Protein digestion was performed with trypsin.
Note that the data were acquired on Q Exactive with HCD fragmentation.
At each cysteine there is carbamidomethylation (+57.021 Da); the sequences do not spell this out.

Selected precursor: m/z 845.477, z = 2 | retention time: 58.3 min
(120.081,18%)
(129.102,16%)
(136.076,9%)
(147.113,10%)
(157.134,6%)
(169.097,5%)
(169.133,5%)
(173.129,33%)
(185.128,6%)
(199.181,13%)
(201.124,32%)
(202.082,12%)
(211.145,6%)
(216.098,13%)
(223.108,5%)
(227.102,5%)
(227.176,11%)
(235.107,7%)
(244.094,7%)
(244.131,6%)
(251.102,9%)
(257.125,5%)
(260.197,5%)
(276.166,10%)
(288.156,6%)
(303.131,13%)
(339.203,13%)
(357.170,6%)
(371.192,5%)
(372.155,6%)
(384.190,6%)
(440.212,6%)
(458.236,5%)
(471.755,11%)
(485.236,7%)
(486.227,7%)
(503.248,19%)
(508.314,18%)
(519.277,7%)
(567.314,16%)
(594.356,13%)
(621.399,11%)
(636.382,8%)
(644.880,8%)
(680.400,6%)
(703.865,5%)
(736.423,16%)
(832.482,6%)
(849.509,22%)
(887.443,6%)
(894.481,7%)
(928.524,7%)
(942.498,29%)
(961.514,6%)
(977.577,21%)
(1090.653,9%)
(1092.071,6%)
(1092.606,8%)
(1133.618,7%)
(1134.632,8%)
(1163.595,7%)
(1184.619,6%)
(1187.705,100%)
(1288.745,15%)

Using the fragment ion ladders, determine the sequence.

The 2+ precursor ion, m/z 845.477, has neutral mass 1688.939 Da.

y ions read from the C-terminal end; the starting point is water plus a proton (19.018):
y1 147.113: +128.095 = K
y2 260.197: +113.084 = L/I
y4 508.314: +248.117 = a gap (could be F + T, in either order)
y5 621.399: +113.085 = L/I
y6 736.423: +115.024 = D
y7 849.509: +113.086 = L/I
y8 977.577: +128.068 = Q
y9 1090.653: +113.076 = L/I
y10 1187.705: +97.052 = P
y11 1288.745: +101.040 = T
From the end of the y ladder to the whole peptide (MH+): 401.20 = an unresolved gap

In the b series, reading runs from the N-terminus and begins at a proton (1.007):
b2 201.124: +200.117 = a gap (could be L/I + S, or T + V, in either order)
b3 288.156: +87.032 = S
b5 503.248: +215.092 = a gap (could be N + T, or Q + S, in either order)

The complement of y 1288.745 lies 114.05 from b 288.156: N

From these steps alone: [gap 200.117]SNTPLQLDL[gap 248.117]LK. Any L could be I.

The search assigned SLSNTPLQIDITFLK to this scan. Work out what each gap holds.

200.117: SL, 200.116 by calculation
248.117: TF, 248.116 by calculation
Total: 1688.935 Da calculated, 1688.939 Da from the precursor.

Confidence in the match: 0.99
Marked peaks:
120.081 imm(F)
129.102 y(1)-18
147.113 y(1)
173.129 a(2)
201.124 b(2)
202.082 internal SN
211.145 internal PL
216.098 internal NT
260.197 y(2)
288.156 b(3)
303.131 internal SNT
339.203 internal PLQ
384.190 b(4)-18
485.236 b(5)-18
503.248 b(5)
508.314 y(4)
567.314 internal PLQID
594.356 y(10)^2+
621.399 y(5)
644.880 y(11)^2+
680.400 internal PLQIDI
736.423 y(6)
832.482 y(7)-17
849.509 y(7)
977.577 y(8)
1090.653 y(9)
1187.705 y(10)
1288.745 y(11)